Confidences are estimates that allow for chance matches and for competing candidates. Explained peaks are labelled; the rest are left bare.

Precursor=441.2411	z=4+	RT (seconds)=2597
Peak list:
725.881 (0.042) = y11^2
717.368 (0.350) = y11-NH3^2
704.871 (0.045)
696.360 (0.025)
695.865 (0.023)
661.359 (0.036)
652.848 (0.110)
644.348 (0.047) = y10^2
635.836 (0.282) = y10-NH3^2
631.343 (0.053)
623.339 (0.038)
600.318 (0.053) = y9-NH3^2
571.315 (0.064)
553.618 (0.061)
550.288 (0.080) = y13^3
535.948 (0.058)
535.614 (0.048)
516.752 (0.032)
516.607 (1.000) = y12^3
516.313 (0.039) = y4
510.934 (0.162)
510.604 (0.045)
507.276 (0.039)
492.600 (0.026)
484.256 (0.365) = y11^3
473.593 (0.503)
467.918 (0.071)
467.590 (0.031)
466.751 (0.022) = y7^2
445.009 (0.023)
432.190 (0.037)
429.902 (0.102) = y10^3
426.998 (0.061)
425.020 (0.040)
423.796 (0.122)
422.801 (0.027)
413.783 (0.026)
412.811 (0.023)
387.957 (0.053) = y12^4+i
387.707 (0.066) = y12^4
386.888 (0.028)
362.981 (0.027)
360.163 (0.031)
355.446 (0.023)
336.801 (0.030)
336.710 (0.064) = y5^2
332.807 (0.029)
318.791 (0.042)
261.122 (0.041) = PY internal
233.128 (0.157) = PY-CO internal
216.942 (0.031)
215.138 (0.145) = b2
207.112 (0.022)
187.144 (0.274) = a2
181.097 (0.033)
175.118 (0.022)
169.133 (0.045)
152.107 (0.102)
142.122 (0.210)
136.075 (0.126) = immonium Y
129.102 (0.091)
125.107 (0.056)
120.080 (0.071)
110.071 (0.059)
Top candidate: LTPYAQRMERVLRE [high, 99%]
Modifications: none; Intensity explained: 54%; Backbone bonds with an ion: 7 of 13; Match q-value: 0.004; Protein: Apolipoprotein A-IV (APOA4, P06727); Position in protein: 157-170; Observed mass: 1760.935 Da; Order not fixed by the main ion series: A5-R7, M8-E9, V11-E14

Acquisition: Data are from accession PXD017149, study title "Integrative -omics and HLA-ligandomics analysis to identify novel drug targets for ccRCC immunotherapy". Derived from Homo sapiens. The sample: material: tumor tissue; clinical group: clear cell renal cell carcinoma; extract: HLA class II peptides (Tü39 and L243 immunoprecipitation). There was no protease digestion in this experiment. For these measurements the instrument was LTQ Orbitrap and fragmentation was done by HCD.